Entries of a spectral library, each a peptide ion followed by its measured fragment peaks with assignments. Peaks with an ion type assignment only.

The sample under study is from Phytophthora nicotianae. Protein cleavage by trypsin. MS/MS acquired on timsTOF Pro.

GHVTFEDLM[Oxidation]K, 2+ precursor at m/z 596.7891
294.157,91 [b3];
407.231,21 [y3];
458.259,15 [y4-CH4SO];
493.198,21 [internal-TFED];
542.266,17 [b5];
564.788,91 [prec-CH4SO++];
651.310,55 [y5];
671.320,41 [b6];
734.370,29 [y6-CH4SO];
786.339,113 [b7];
798.377,107 [y6];
835.421,233 [y7-CH4SO];
881.417,27 [b8-H2O];
899.420,443 [b8];
934.494,67 [y8-CH4SO];
998.490,199 [y8];
1046.466,64 [b9];
1071.549,37 [y9-CH4SO];
1192.576,999 [prec]
Reliability: 99%

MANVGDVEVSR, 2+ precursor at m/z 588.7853
317.126,121 [b3];
361.222,12 [y3];
388.203,59 [a4];
416.196,48 [b4];
479.244,17 [y9-NH3++];
490.265,85 [y4];
687.308,27 [b7];
704.360,122 [y6];
743.375,47 [y7-H2O];
761.382,999 [y7];
860.452,329 [y8];
957.468,40 [y9-NH3];
974.490,239 [y9];
1028.488,38 [y10-NH3];
1045.528,110 [y10]
Reliability: 99%

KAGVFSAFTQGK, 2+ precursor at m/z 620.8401
433.244,12 [y4];
580.312,19 [y5];
611.827,16 [prec-H2O++];
651.353,17 [y6];
661.367,15 [b7];
738.378,28 [y7];
808.431,14 [b8];
885.447,63 [y8];
1037.546,16 [b10];
1041.537,59 [y10];
1112.573,43 [y11];
1240.671,999 [prec]
Reliability: 99%